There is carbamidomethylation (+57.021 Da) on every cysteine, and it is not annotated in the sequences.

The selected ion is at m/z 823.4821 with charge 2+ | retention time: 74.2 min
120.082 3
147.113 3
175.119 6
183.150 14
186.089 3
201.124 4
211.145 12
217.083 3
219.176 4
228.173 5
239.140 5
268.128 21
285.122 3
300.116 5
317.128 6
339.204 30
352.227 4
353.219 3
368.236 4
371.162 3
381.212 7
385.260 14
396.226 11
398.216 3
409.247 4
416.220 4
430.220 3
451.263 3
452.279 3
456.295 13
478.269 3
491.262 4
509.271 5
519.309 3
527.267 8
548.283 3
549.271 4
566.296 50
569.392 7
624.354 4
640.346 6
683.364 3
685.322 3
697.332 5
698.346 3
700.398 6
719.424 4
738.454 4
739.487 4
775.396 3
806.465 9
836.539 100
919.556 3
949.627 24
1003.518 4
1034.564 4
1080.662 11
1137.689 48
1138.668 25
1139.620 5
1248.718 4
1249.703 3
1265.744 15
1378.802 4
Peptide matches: {"[+27.9949]-AAPLQGMLPGLLAPLR": "90%"}
Formula: C75H128N20O19S
Calculated monoisotopic mass: 1644.9385 Da
Precursor mass error: +6.7 ppm
Share of listed intensity explained: 73%
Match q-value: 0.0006
Observed mass: 1644.950 Da
Residues whose order the peaks leave open: A1-A2, G10-L12, P14-L15
What each peak is: 175.119 = y1; 385.260 = y3; 456.295 = y4; 739.487 = y7; 836.539 = y8; 949.627 = y9; 1080.662 = y10; 1137.689 = y11; 1265.744 = y12; 1378.802 = y13; 738.454 = y14 2+; 268.128 = b3; 381.212 = b4; 509.271 = b5; 566.296 = b6; 697.332 = b7; 368.236 = y3-NH3; 1248.718 = y12-NH3; 491.262 = b5-H2O; 548.283 = b6-H2O; 549.271 = b6-NH3; 353.219 = a4; 183.150 = int(PL-CO); 186.089 = int(QG); 211.145 = int(PL); 317.128 = int(QGM); 339.204 = int(PLQ); 396.226 = int(PLQG); 527.267 = int(PLQGM)

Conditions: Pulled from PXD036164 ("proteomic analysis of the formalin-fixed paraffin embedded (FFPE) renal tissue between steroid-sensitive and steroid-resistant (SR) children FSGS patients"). The biological material was derived from Homo sapiens. The sample: material: kidney biopsy, formalin-fixed paraffin-embedded; clinical group: focal segmental glomerulosclerosis (children). Protein cleavage by trypsin. MS instrument: Q Exactive HF | fragmentation: HCD.